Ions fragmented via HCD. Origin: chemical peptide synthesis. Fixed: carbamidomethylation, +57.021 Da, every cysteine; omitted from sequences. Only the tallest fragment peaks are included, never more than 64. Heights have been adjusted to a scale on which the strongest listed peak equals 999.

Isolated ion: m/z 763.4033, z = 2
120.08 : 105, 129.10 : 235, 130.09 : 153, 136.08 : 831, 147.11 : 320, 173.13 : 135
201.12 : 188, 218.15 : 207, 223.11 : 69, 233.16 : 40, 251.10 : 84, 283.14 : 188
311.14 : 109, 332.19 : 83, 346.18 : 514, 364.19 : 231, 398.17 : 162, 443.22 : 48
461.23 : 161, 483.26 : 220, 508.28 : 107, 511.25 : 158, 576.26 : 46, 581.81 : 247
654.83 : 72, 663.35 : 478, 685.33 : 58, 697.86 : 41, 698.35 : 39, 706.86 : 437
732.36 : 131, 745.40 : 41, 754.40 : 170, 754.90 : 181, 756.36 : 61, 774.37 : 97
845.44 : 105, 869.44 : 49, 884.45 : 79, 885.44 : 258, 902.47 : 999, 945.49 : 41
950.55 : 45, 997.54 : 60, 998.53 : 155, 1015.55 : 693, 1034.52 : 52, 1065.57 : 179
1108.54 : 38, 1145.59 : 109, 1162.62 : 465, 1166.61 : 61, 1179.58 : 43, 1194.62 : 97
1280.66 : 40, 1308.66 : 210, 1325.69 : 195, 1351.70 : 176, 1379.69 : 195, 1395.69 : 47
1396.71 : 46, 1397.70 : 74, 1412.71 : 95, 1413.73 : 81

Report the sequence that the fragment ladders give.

With m/z 763.4033 and charge 2+, the precursor has a neutral mass of 1524.792 Da.

Reading from the C-terminal end, the y series starts at water plus a proton (19.018):
y1 147.11: +128.09 = K
y2 218.15: +71.04 = A
y3 332.19: +114.04 = N
y4 461.23: +129.04 = E
y5 576.26: +115.03 = D
y6 732.36: +156.10 = R
y7 845.44: +113.08 = L/I
y8 902.47: +57.03 = G
y9 1015.55: +113.08 = L/I
y10 1162.62: +147.07 = F
y11 1325.69: +163.07 = Y
y12 1412.71: +87.02 = S
Remainder from the last y ion to MH+: 113.09 = L/I

b series read N-terminus first; origin at a proton (1.007):
b2 201.12: +200.11 = possibly L/I + S, or T + V (order not shown)
b3 364.19: +163.07 = Y
b4 511.25: +147.06 = F
b ion 950.55: +439.30 = an unassigned stretch
b ion 1065.57: +115.02 = D
b ion 1194.62: +129.05 = E
b ion 1308.66: +114.04 = N
b ion 1379.69: +71.03 = A
Last b ion to whole peptide (MH+, less water): 128.10 = K

This spectrum was matched to LSYFLGLRDENAK, which has a computed mass of 1524.794 Da. Note that the steps do not separate L from I.

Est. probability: 0.99
Peak assignments:
* 120.08 = immonium F
* 129.10 = y1-H2O
* 130.09 = y1-NH3
* 136.08 = immonium Y
* 147.11 = y1
* 173.13 = a2
* 201.12 = b2
* 218.15 = y2
* 223.11 = SY-CO internal
* 251.10 = SY internal
* 283.14 = YF-CO internal
* 311.14 = YF internal
* 332.19 = y3
* 346.18 = b3-H2O
* 364.19 = b3
* 398.17 = SYF internal
* 443.22 = y4-H2O
* 461.23 = y4
* 483.26 = a4
* 508.28 = y9^2
* 511.25 = b4
* 576.26 = y5
* 581.81 = y10^2
* 654.83 = b11^2
* 663.35 = y11^2
* 697.86 = y12-H2O^2
* 698.35 = y12-NH3^2
* 706.86 = y12^2
* 732.36 = y6
* 754.40 = p-H2O^2
* 754.90 = p-NH3^2
* 845.44 = y7
* 885.44 = y8-NH3
* 902.47 = y8
* 950.55 = b8
* 997.54 = y9-H2O
* 998.53 = y9-NH3
* 1015.55 = y9
* 1065.57 = b9
* 1145.59 = y10-NH3
* 1162.62 = y10
* 1194.62 = b10
* 1280.66 = a11
* 1308.66 = b11
* 1325.69 = y11
* 1351.70 = a12
* 1379.69 = b12
* 1395.69 = y12-NH3
* 1412.71 = y12